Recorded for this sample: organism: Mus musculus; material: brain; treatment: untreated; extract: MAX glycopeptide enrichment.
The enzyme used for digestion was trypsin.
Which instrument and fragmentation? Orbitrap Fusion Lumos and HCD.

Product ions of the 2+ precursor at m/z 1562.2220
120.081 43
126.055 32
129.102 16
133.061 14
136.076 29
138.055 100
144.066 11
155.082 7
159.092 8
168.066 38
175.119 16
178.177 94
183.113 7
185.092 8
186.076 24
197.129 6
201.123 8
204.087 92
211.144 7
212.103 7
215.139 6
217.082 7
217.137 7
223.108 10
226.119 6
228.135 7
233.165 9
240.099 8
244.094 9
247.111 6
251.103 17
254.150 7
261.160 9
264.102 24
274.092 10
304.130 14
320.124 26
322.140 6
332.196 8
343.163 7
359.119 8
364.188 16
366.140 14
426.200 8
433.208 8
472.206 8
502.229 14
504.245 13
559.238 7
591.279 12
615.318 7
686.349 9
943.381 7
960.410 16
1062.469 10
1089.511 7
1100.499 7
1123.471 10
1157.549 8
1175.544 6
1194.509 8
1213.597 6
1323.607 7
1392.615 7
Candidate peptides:
* GDFLASLENDIKPAFGTNQEDYASYIMN (90%)
PTMs: none; Formula: C138H203N33O48S; Theoretical neutral mass: 3122.4179 Da; Bonds covered: 7 of 27; Order not shown by the fragments: G1-F3, L7-D10, I11-I26
Peak assignments: Imm-F = 120.081, y1 = 133.061, Imm-Y = 136.076, y2 = 264.102, YAS-H2O internal = 304.130, b3 = 320.124, YAS internal = 322.140, FLA internal = 332.196, NDI internal = 343.163, END internal = 359.119, SYI internal = 364.188, b4 = 433.208, LEND internal = 472.206, b5 = 504.245, b6 = 591.279, b7-H2O = 686.349, b10 = 1062.469, b11-H2O = 1157.549